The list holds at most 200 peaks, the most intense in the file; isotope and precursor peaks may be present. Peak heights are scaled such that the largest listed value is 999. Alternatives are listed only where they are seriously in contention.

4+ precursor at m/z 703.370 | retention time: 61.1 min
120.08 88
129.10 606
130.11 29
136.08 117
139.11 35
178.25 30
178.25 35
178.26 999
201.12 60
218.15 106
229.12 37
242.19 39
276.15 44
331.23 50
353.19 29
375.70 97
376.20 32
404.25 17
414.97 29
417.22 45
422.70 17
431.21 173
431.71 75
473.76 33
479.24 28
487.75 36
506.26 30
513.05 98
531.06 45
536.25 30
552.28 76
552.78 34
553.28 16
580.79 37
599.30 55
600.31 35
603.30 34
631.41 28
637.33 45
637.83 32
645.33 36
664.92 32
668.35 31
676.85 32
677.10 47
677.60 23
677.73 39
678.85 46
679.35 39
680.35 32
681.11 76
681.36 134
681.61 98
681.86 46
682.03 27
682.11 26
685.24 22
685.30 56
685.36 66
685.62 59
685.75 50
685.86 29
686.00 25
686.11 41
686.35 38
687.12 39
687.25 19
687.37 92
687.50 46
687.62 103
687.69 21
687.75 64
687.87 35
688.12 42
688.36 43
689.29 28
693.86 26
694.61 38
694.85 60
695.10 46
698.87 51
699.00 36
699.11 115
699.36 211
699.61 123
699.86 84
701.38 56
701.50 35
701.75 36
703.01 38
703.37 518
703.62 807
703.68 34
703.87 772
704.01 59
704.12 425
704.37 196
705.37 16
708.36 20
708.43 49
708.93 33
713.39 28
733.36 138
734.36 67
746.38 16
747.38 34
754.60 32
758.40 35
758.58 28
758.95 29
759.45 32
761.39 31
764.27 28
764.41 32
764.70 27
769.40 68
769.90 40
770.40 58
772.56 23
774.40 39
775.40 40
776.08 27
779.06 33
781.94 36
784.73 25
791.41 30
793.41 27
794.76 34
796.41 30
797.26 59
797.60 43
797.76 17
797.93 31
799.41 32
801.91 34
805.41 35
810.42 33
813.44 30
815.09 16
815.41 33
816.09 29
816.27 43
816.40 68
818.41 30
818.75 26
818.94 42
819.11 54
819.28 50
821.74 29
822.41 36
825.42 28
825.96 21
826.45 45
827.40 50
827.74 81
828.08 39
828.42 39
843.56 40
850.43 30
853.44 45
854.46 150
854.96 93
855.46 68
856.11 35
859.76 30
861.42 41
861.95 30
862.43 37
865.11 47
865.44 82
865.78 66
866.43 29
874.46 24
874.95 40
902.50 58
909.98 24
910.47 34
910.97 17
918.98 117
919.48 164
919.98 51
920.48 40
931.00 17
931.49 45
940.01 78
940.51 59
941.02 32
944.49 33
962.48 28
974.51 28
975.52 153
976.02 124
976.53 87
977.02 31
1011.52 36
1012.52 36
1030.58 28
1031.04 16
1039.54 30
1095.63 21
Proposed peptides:
  (pyro)-QEKLNHQLEGLTFQMKKNAEELKA 90%
Theoretical neutral mass: 2809.4433 Da; Matched intensity: 28%; Bonds covered: 13 of 23; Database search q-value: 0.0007; From protein: Apolipoprotein A-IV (APOA4, P06727); Position in protein: 231-254; Neutral mass: 2809.451 Da
Ions assigned:
120.08,immonium F
201.12,y2-NH3
218.15,y2
331.23,y3
422.70,b7-NH3^2
431.21,b7^2
431.71,b7^2 iso1
479.24,b8-NH3^2
487.75,b8^2
552.28,b9^2
552.78,b9^2 iso1
553.28,b9^2 iso2
580.79,b10^2
637.33,b11^2
637.83,b11^2 iso1
678.85,b12-H2O^2
679.35,b12-H2O^2 iso1
698.87,precursor-H2O^4
699.11,precursor-NH3^4
699.36,precursor-NH3^4 iso1
699.61,precursor-NH3^4 iso2
699.86,precursor-NH3^4 iso3
705.37,a6
733.36,b6
734.36,b6 iso1
761.39,b13^2
769.40,y13^2
769.90,y13^2 iso1
770.40,y13^2 iso2
774.40,y7
816.40,b14-H2O^2
825.42,b14^2
827.40,b21^3
827.74,b21^3 iso1
828.08,b21^3 iso2
828.42,b21^3 iso3
854.46,y15^2
854.96,y15^2 iso1
855.46,y15^2 iso2
861.42,b7
865.11,b22^3
865.44,b22^3 iso1
865.78,b22^3 iso2
902.50,y8
909.98,y16-H2O^2
910.47,y16-NH3^2
910.97,y16-NH3^2 iso1
918.98,y16^2
919.48,y16^2 iso1
919.98,y16^2 iso2
920.48,y16^2 iso3
974.51,b8
975.52,y17^2
976.02,y17^2 iso1
976.53,y17^2 iso2
1030.58,y9
1031.04,y18-NH3^2
1039.54,y18^2

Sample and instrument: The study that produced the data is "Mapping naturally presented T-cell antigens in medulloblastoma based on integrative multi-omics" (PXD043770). Source organism: Homo sapiens. The sample: material: brain tumor tissue; clinical group: medulloblastoma; extract: HLA class II immunoprecipitation (Tü39 and L243). Digestion protocol: none (no protease). Instrument and fragmentation method: Orbitrap Fusion Lumos, HCD.